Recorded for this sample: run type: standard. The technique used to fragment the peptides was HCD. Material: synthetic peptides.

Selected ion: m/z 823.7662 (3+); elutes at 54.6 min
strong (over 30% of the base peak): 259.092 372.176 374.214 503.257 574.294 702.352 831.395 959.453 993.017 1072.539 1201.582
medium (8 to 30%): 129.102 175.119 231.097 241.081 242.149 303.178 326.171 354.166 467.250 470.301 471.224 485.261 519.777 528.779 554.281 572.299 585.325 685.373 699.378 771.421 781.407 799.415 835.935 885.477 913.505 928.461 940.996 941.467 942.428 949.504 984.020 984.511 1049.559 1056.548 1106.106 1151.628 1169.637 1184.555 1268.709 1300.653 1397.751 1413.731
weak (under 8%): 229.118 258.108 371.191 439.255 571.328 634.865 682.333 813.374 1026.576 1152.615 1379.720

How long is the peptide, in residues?
Its length is 21 residues.

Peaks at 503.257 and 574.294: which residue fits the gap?
Observed difference: 71.037. Matching residue: alanine (A). Residue mass: 71.037.

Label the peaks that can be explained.
175.119 y1, 229.118 int. VE, 231.097 a2, 241.081 b2-H2O, 242.149 int. LQ, 258.108 int. QE, 259.092 b2, 303.178 y2, 354.166 b3-H2O, 371.191 int. ELQ, 372.176 b3, 374.214 y3, 467.250 b4-H2O, 470.301 int. VEKL, 471.224 y8-H2O 2+, 485.261 b4, 503.257 y4, 519.777 b9-H2O 2+, 528.779 b9 2+, 554.281 b5-H2O, 574.294 y5, 585.325 b10 2+, 699.378 b12 2+, 702.352 y6, 771.421 y13 2+, 781.407 b7-H2O, 799.415 b7, 831.395 y7, 835.935 y14 2+, 885.477 y15 2+, 928.461 b8, 940.996 y16-NH3 2+, 942.428 y8-NH3, 949.504 y16 2+, 959.453 y8, 984.020 b17 2+, 984.511 y17-NH3 2+, 993.017 y17 2+, 1049.559 y18 2+, 1056.548 b9, 1072.539 y9, 1106.106 y19 2+, 1151.628 b10-H2O, 1152.615 b10-NH3, 1169.637 b10, 1184.555 y10-NH3, 1201.582 y10, 1268.709 b11, 1300.653 y11, 1397.751 b12, 1413.731 y12

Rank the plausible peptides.
#1 EELLSQVEKLVELQEQAEAQR (99%)

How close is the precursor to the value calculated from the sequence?
The m/z should be 823.7659 in theory, so the error is +0.4 ppm.

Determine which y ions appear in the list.
y1, y2, y3, y4, y5, y6, y7, y8, y9, y10, y11, y12, y13, y14, y15, y16, y17, y18 and y19.

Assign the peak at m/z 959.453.
m/z 959.453 is assigned as y8, that is, the last 8 residues (QEQAEAQR), charge 1+.

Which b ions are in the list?
b2, b3, b4, b7, b8, b9, b10, b11, b12 and b17.